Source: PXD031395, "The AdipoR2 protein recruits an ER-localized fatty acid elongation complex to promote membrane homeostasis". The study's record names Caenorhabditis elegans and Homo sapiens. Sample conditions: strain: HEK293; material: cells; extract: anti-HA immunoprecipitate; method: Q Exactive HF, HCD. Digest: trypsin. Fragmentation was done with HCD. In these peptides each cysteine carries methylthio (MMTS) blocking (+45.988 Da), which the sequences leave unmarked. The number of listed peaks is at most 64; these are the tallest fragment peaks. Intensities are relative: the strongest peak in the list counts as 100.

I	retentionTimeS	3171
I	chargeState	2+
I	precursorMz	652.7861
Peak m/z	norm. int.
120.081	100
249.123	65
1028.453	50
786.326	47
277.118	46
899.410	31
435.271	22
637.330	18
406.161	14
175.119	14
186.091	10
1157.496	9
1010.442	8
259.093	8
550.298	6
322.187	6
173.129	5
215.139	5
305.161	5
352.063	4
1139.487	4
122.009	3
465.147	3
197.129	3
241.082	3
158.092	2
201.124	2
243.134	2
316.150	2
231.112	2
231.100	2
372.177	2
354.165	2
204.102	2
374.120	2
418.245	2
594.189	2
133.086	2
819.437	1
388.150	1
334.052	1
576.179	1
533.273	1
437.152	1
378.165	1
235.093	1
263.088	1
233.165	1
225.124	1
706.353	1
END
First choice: FEELCSDLFR
Estimated confidence: very strong
Mods: only the fixed ones; Formula: C57H85N13O18S2; Error: -0.0 ppm; Cleavages seen: 9 of 9; Precursor neutral mass: 1303.558 Da; Stretches of unproven order: none
Fragment ions: 120.081 [imm F], 158.092 [y(1)-NH3], 175.119 [y(1)], 215.139 [int(EL-CO)], 225.124 [int(EL-H2O)], 231.100 [int(EE-CO)], 235.093 [int(LC-CO)], 241.082 [int(EE-H2O)], 243.134 [int(EL)], 249.123 [a(2)], 259.093 [int(EE)], 263.088 [int(LC)], 277.118 [b(2)], 305.161 [y(2)-NH3], 316.150 [int(SDL)], 322.187 [y(2)], 334.052 [int(CSD-H2O)], 352.063 [int(CSD)], 354.165 [int(EEL-H2O)], 372.177 [int(EEL)], 378.165 [a(3)], 388.150 [b(3)-H2O], 406.161 [b(3)], 418.245 [y(3)-NH3], 435.271 [y(3)], 465.147 [int(LCSD)], 533.273 [y(4)-NH3], 550.298 [y(4)], 637.330 [y(5)], 786.326 [y(6)], 899.410 [y(7)], 1010.442 [y(8)-H2O], 1028.453 [y(8)], 1139.487 [y(9)-H2O], 1157.496 [y(9)]